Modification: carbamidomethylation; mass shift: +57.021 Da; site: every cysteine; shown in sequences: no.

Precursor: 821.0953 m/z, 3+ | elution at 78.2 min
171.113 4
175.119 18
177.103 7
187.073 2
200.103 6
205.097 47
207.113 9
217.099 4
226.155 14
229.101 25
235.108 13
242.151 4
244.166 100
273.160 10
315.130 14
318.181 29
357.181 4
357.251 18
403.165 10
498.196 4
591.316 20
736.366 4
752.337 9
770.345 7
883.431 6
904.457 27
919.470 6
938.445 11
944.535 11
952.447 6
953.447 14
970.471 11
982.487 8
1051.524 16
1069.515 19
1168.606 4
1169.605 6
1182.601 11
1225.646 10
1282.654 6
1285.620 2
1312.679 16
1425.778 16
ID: FGLADAQSFVLSGSHSNTVSVLPK (90%)
Mods: none | Elemental formula: C110H173N29O35 | Error: -0.3 ppm | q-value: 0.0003 | Stretches of unproven order: F1-G2, A4-V10, G13-H15, S16-V21, P23-K24
Assignments:
171.113 4 GL internal
175.119 18 ?
177.103 7 a2
187.073 2 AD internal
200.103 6 AQ internal
205.097 47 b2
207.113 9 SF-CO internal
217.099 4 SF-H2O internal
226.155 14 y2-H2O
229.101 25 ?
235.108 13 SF internal
242.151 4 GLA internal
244.166 100 y2
273.160 10 ?
315.130 14 DAQ internal
318.181 29 b3
357.181 4 ?
357.251 18 y3
403.165 10 ?
498.196 4 ?
591.316 20 ?
736.366 4 ?
752.337 9 ?
770.345 7 ?
883.431 6 ?
904.457 27 ?
919.470 6 ?
938.445 11 ?
944.535 11 y9
952.447 6 ?
953.447 14 ?
970.471 11 ?
982.487 8 ?
1051.524 16 ?
1069.515 19 ?
1168.606 4 ?
1169.605 6 ?
1182.601 11 ?
1225.646 10 y12
1282.654 6 ?
1285.620 2 ?
1312.679 16 y13
1425.778 16 y14

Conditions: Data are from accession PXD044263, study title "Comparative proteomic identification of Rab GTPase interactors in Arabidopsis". Source organism: Arabidopsis thaliana. Conditions of this sample: strain: Col-0; material: roots; treatment: naphthyl acetic acid; dose: 5 µM; time: 3 days after treatment (17 days growth); medium: 0.3x Murashige and Skoog, 1% sucrose, liquid; extract: anti-GFP co-immunoprecipitation of crosslinked microsomes. The digestion used trypsin. Instrument = Q Exactive.